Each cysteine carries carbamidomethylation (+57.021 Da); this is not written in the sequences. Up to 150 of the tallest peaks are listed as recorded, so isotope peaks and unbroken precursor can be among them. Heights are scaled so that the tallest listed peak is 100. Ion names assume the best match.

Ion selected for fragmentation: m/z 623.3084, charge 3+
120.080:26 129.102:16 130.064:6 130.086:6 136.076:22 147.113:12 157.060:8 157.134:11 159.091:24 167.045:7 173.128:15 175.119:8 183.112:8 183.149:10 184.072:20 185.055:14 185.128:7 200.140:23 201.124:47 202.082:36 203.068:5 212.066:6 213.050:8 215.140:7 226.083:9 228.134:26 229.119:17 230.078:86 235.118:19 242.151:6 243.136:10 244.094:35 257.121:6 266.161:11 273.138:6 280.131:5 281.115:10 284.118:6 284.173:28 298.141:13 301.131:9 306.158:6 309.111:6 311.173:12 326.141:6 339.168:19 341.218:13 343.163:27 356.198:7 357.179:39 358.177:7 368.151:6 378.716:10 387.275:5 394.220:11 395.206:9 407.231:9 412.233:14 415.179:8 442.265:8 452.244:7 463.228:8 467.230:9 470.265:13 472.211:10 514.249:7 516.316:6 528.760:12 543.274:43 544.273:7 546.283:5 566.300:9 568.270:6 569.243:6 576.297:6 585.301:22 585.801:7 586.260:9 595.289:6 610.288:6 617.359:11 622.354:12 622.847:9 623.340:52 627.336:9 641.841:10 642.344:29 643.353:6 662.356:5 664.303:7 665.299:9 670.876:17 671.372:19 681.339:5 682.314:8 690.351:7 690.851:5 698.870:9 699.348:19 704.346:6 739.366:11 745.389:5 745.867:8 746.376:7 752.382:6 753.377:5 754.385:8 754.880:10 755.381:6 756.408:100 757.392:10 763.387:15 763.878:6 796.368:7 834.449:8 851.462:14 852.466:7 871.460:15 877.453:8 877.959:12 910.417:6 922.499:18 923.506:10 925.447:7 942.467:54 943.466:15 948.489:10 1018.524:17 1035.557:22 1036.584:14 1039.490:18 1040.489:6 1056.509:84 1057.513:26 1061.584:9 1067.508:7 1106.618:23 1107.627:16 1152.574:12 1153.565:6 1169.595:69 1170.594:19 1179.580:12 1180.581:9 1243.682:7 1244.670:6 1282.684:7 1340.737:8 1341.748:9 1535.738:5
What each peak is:
147.113: y1
284.173: y2
412.233: y3
543.274: y4
642.344: y5
942.467: y7
1056.509: y8
528.760: y8++
1169.595: y9
585.301: y9++
1282.684: y10
641.841: y10++
698.870: y11++
763.387: y12++
877.453: y14++
230.078: b2
343.163: b3
472.211: b4
129.102: y1-H2O
130.086: y1-NH3
266.161: y2-H2O
394.220: y3-H2O
395.206: y3-NH3
739.366: y6-NH3
925.447: y7-NH3
463.228: y7-NH3++
1039.490: y8-NH3
1152.574: y9-NH3
690.351: y11-NH3++
754.385: y12-H2O++
754.880: y12-NH3++
212.066: b2-H2O
213.050: b2-NH3
326.141: b3-NH3
682.314: b6-NH3
202.082: a2
200.140: internal NI-CO
201.124: internal DI-CO
215.140: internal IE-CO
226.083: internal EN-H2O
228.134: internal NI
229.119: internal DI
243.136: internal IE
244.094: internal EN
273.138: internal NW-CO
301.131: internal NW
339.168: internal IEN-H2O
341.218: internal NIL
357.179: internal IEN
470.265: internal IENI
159.091: imm W
544.273: y4 M+1
585.801: y9++ M+1
643.353: y5 M+1
690.851: y11-NH3++ M+1
755.381: y12-NH3++ M+1
877.959: y14++ M+1
943.466: y7 M+1
1040.489: y8-NH3 M+1
1057.513: y8 M+1
1170.594: y9 M+1
Proposed sequence: NDIENILNWNVMQHK
ID confidence: confident
Modifications: none
Mass error: -0.7 ppm
Explained intensity: 53%
Backbone bonds with an ion: 13 of 14
From protein: Cytoplasmic aconitate hydratase (Aco1, P28271)
Position in protein: 58-72
Order not shown by the fragments: W9-N10

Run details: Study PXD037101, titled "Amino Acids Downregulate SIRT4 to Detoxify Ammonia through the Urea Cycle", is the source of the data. Source organism: Mus musculus. Recorded for this sample: material: liver; extract: carbamyl-lysine peptide immunoenrichment. Protease used: trypsin. These are HCD spectra acquired on Orbitrap Fusion Lumos.